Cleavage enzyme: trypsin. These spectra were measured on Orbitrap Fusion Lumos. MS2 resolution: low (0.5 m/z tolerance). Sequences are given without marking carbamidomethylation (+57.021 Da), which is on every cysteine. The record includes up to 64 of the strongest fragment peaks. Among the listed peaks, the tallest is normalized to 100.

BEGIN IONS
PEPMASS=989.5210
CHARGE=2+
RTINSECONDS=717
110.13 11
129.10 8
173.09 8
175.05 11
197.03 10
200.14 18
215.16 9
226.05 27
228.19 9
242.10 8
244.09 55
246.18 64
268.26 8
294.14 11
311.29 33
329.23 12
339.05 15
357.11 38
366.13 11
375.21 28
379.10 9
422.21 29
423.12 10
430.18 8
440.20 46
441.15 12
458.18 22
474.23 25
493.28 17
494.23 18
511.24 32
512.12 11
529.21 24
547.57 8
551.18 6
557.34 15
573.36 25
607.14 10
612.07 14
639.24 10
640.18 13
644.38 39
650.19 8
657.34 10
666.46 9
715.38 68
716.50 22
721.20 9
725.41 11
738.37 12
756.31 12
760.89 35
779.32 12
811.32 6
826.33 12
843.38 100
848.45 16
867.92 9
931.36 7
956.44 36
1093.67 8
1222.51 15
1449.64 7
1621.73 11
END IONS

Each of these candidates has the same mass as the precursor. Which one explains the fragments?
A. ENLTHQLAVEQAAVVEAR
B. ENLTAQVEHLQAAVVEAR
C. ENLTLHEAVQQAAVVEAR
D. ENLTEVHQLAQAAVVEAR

The answer is B, ENLTAQVEHLQAAVVEAR. b and y ions matched to peaks: 15 for A, 26 for B, 15 for C and 15 for D.

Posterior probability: 99%
Fragment annotation: y8 = 843.38 | y7 = 715.38 | y2 = 246.18 | b2 = 244.09 | b4-H2O = 440.20 | y6 = 644.38 | b3 = 357.11 | y9 = 956.44 | y14++ = 760.89 | b5-H2O = 511.24 | y3 = 375.21 | b2-H2O = 226.05 | y5 = 573.36 | y4 = 474.23 | b5 = 529.21 | y7 iso1 = 716.50 | b4 = 458.18 | b3-H2O = 339.05 | y11 = 1222.51 | y11++ = 612.07 | b6-NH3 = 640.18 | a3 = 329.23 | b7-H2O = 738.37 | y8-NH3 = 826.33 | b7 = 756.31 | y1 = 175.05 | y13++ = 725.41 | y15 = 1621.73 | Imm-H = 110.13 | b6-H2O = 639.24 | b6 = 657.34 | y2-H2O = 228.19 | y16++ = 867.92 | a4 = 430.18 | y10++ = 547.57 | y10 = 1093.67 | y13 = 1449.64 | y15++ = 811.32